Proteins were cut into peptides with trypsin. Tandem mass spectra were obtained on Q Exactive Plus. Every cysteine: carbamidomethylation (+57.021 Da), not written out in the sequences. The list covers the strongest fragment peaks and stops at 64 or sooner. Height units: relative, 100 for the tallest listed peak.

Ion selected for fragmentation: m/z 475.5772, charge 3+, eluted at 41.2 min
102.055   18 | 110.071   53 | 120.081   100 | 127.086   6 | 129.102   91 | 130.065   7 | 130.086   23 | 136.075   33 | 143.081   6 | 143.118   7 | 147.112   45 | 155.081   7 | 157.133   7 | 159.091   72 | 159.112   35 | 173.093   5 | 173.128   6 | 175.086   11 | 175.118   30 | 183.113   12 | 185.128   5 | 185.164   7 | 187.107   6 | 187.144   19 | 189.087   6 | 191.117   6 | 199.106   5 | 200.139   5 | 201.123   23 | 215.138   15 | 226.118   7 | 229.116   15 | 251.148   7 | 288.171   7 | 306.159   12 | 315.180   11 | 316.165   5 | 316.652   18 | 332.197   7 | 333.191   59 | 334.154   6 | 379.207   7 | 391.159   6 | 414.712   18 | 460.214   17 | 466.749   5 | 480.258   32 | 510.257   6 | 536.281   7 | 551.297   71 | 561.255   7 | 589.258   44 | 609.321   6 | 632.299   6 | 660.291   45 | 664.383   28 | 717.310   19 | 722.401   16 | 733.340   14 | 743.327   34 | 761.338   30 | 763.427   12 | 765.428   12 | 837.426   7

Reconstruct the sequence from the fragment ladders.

Taking the precursor at m/z 475.5772 with its charge of 3+, we get a neutral mass of 1423.710 Da.

With water plus a proton (19.018) as the starting point, the y ladder from the C-terminus reads:
y1 147.112: +128.094 = K
y2 333.191: +186.079 = W
y3 480.258: +147.067 = F
y4 551.297: +71.039 = A
y5 664.383: +113.086 = L/I
y6 765.428: +101.045 = T
Spacing between the final y ion and MH+: 659.29 = a stretch that the mass alone does not identify

b ladder from the N-terminus, baseline proton = 1.007:
b2 189.087: +188.080 = a gap (could be G + M, or S + T, in either order)
b4 460.214: +271.127 = a gap (could be D + R, in either order)
b5 589.258: +129.044 = E
b6 660.291: +71.033 = A
b7 761.338: +101.047 = T

Together the steps give <gap 188.080><gap 271.127>EATLAFWK, with each open stretch written as its mass. Any L could be I.

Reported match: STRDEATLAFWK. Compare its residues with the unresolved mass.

188.080: ST, 188.080 by calculation
271.127: RD, 271.128 by calculation
The peptide's calculated mass is 1423.710 Da.

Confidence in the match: very high, 99%
Annotation: 147.112: y1+ +K, 333.191: y2+ +W, 480.258: y3+ +F, 551.297: y4+ +A, 664.383: y5+ +L, 765.428: y6+ +T, 189.087: b2+ +ST, 460.214: b4+ +RD, 589.258: b5+ +E, 660.291: b6+ +A, 761.338: b7+ +T, 129.102: y1-H2O+, 130.086: y1-NH3+, 315.180: y2-H2O+, 316.165: y2-NH3+, 743.327: b7-H2O+, 632.299: a6+, 733.340: a7+, 155.081: internal AT-H2O, 157.133: internal LA-CO, 173.093: internal AT, 185.128: internal LA, 187.144: internal TL-CO, 215.138: internal TL, 306.159: internal FW-CO, 332.197: internal LAF, 334.154: internal FW, 102.055: imm(E), 120.081: imm(F), 159.091: imm(W)